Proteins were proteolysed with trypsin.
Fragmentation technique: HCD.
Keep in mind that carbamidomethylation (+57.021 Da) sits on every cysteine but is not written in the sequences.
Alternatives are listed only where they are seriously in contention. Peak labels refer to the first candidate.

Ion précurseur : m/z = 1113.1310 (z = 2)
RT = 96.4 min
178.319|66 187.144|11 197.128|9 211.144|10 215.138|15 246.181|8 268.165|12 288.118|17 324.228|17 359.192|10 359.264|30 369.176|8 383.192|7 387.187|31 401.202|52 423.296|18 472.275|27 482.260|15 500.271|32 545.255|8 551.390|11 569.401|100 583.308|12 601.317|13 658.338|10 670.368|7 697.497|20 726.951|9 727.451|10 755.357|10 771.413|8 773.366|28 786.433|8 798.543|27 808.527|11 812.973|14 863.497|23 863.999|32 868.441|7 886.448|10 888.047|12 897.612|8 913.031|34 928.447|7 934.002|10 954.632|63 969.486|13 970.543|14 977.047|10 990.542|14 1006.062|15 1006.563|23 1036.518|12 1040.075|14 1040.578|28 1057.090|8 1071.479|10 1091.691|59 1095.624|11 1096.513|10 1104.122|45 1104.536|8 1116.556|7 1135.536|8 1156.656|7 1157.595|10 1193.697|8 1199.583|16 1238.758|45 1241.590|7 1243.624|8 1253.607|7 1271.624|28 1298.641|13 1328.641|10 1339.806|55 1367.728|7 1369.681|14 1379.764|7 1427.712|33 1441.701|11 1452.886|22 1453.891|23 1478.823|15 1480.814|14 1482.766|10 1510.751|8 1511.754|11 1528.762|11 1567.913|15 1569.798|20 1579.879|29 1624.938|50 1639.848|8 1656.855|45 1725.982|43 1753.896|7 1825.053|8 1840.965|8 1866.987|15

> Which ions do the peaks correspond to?
187.144 a2, 197.128 b2-H2O, 211.144 internal-PI, 215.138 b2, 246.181 y2, 268.165 b3-H2O, 288.118 internal-TAD, 324.228 internal-PIL, 359.264 y3, 383.192 b4-H2O, 387.187 internal-TADV, 401.202 b4, 423.296 internal-PILV, 472.275 a5, 482.260 b5-H2O, 500.271 b5, 569.401 y5, 583.308 b6-H2O, 601.317 b6, 658.338 b7, 697.497 y6, 726.951 y13^2, 727.451 y13^2 M+1, 755.357 b8-H2O, 773.366 b8, 798.543 y7, 812.973 y15^2, 863.497 y16^2, 863.999 y16^2 M+1, 868.441 b9-H2O, 886.448 b9, 897.612 y8, 913.031 y17^2, 934.002 b18^2, 954.632 y9, 969.486 b10-H2O, 970.543 y18^2, 990.542 b19^2, 1006.062 y19^2, 1006.563 y19^2 M+1, 1040.075 b20^2, 1040.578 b20^2 M+1, 1091.691 y10, 1104.122 parent-H2O^2, 1116.556 b11-H2O, 1238.758 y11, 1243.624 a12, 1253.607 b12-H2O, 1271.624 b12, 1328.641 b13, 1339.806 y12, 1427.712 b14, 1452.886 y13, 1453.891 y13 M+1, 1510.751 b15-H2O, 1511.754 b15-H2O M+1, 1528.762 b15, 1567.913 y14, 1624.938 y15, 1656.855 b16, 1725.982 y16, 1753.896 b17, 1825.053 y17, 1866.987 b18

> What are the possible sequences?
LTADVTGDLTFHGVTKPILVK
Confidence in the match: 99%